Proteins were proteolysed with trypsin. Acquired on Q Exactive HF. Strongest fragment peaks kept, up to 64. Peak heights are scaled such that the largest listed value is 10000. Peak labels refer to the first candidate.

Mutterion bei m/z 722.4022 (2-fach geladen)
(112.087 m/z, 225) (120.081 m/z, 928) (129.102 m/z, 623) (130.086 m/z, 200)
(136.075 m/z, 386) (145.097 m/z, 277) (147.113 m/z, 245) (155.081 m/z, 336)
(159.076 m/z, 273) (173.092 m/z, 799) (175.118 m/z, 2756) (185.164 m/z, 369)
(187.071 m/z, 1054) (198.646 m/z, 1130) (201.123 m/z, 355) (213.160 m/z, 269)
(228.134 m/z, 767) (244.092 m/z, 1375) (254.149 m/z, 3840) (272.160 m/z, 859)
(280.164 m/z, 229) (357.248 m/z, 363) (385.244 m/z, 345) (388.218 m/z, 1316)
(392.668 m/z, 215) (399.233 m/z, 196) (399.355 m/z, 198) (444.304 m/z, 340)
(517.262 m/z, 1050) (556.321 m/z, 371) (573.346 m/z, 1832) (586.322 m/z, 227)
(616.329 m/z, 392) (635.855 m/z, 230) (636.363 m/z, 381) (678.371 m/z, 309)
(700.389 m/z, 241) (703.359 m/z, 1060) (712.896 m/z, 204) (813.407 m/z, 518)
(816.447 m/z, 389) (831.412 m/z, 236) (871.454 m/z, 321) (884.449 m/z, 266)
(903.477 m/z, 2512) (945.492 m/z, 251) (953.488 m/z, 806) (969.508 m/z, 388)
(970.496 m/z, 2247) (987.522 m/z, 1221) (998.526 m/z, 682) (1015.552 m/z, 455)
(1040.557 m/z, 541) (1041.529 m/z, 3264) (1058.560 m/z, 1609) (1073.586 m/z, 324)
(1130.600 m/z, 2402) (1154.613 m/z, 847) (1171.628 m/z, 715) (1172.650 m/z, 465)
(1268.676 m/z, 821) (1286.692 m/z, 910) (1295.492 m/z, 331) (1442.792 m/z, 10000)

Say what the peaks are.
254.15: b3-18; 175.12: y1; 573.35: y4; 272.16: b3; 1172.65: y9; 556.32: y4-17; 444.30: y3; 871.45: b8; 678.37: y11-17^2; 159.08: b2; 112.09: immonium R-17; 399.23: internal-EIR

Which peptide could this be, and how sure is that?
ASIRLSDQEIRR
Reliability: good, 95%
Further peaks fit a co-eluting peptide: DAGAGGLSLSVEGPSK, 2+, precursor 722.87. Ions: 147.11: y1; 187.07: b2; 244.09: b3; 388.22: y4; 517.26: y5; 616.33: y6; 703.36: y7; 816.45: y8; 903.48: y9; 1073.59: y11; 1130.60: y12